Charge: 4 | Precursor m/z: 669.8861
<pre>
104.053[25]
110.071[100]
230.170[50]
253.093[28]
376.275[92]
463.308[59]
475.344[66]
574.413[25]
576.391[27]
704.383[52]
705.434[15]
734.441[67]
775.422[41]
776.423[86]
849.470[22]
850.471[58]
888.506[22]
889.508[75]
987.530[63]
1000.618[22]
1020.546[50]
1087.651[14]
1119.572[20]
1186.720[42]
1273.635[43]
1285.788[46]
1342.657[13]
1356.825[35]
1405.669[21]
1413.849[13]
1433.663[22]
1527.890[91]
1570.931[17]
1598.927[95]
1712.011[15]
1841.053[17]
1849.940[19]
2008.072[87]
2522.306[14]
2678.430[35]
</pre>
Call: (tmt)-AIK(tmt)NDSVVAGGGAIEMELSK(tmt), 0.99
Modifications: a TMT 6/10/11-plex tag on the N-terminus, a TMT 6/10/11-plex tag on K3 and a TMT 6/10/11-plex tag on K20 | Formula: C108[13C]12H205N26[15N]3O36S | Theoretical neutral mass: 2675.5136 Da | Cleavages seen: 14 of 19 | Observed mass: 2675.515 Da | Residues the ladder does not order: A1-D5
Fragment assignments: 104.053 (imm M), 230.170 (intact tag), 376.275 (y(1)), 463.308 (y(2)), 576.391 (y(3)), 705.434 (y(4)), 1000.618 (b(5)), 1087.651 (b(6)), 1186.720 (b(7)), 1285.788 (b(8)), 1356.825 (b(9)), 1413.849 (b(10)), 1527.890 (b(12)), 1570.931 (a(13)), 1598.927 (b(13)), 1712.011 (b(14)), 1841.053 (b(15))

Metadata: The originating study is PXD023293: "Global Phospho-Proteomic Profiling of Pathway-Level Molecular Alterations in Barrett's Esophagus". Source species: Homo sapiens. Conditions of this sample: material: esophageal biopsy; multiplexed: Barrett's esophagus, paired adjacent normal and non-Barrett's control biopsies. The protease here was trypsin. The spectra were recorded on Q Exactive HF-X. The peak lists were processed by MaxQuant, which moves fragments of known charge to their 1+ m/z.